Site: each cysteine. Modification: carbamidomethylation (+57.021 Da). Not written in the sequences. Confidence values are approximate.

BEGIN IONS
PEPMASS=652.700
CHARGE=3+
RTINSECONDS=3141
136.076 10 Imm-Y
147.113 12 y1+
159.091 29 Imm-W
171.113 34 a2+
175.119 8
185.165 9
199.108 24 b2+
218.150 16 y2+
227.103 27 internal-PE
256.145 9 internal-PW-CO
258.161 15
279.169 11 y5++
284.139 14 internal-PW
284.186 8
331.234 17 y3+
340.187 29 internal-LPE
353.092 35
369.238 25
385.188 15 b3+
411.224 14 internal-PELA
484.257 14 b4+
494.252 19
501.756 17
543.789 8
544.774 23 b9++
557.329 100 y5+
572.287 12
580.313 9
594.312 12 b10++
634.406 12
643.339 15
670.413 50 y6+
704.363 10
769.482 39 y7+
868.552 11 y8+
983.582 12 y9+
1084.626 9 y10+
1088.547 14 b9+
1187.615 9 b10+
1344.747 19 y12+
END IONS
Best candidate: TPWVKPYTDVVLPELAK
Estimated probability: 0.99
Modifications: none
Formula: C94H146N20O25
Matched intensity: 74%
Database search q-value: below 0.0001
From protein: Ferrochelatase (hemH, Q1DC34)
Protein's organism: Myxococcus xanthus
Measured neutral mass: 1955.078 Da
Residues whose order the peaks leave open: T1-P2, P6-Y7, P13-E14

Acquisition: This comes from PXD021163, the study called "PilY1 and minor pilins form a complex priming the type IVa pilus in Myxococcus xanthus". Sample from Myxococcus xanthus DK 1622. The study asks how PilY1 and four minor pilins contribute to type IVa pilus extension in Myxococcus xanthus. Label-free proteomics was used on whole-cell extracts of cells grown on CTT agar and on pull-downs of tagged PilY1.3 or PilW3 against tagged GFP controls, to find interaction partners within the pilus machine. Conditions of this sample: strain: DK1622 derivative. Protein digestion was performed with trypsin. The data come from Q Exactive.